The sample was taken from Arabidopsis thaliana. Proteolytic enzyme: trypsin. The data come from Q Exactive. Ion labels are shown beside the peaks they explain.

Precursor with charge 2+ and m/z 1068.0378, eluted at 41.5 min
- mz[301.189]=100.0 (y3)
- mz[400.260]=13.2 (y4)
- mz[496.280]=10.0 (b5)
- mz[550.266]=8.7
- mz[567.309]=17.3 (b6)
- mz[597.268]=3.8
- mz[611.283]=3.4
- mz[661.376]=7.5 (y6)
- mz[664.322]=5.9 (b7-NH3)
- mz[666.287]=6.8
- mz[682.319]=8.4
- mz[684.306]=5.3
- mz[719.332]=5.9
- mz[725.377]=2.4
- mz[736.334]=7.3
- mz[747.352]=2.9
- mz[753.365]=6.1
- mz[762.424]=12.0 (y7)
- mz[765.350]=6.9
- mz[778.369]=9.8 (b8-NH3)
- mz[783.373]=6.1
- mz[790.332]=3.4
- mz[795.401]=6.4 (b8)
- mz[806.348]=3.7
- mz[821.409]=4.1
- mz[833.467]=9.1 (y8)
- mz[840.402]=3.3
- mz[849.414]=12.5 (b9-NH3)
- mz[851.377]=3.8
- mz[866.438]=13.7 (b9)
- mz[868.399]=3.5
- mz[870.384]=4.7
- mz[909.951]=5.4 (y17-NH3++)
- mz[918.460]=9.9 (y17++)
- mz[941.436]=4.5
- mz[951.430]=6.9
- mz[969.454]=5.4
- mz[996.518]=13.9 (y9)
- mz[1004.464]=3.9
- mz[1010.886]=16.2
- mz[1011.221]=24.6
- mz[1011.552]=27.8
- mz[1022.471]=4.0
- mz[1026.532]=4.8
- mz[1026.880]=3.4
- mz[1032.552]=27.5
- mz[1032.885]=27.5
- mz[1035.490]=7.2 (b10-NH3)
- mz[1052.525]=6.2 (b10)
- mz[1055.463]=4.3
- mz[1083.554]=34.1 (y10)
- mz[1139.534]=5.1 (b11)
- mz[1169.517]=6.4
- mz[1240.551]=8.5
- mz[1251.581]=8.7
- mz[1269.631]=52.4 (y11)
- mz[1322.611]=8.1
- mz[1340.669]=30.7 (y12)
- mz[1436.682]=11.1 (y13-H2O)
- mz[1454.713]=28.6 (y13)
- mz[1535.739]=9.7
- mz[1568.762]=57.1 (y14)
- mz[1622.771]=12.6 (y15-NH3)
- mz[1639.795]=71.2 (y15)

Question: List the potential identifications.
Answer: LADPVANNAWSYATNFVPGK, 99%

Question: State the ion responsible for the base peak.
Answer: It is y3 at m/z 301.189: the last 3 residues (PGK), charge 1+.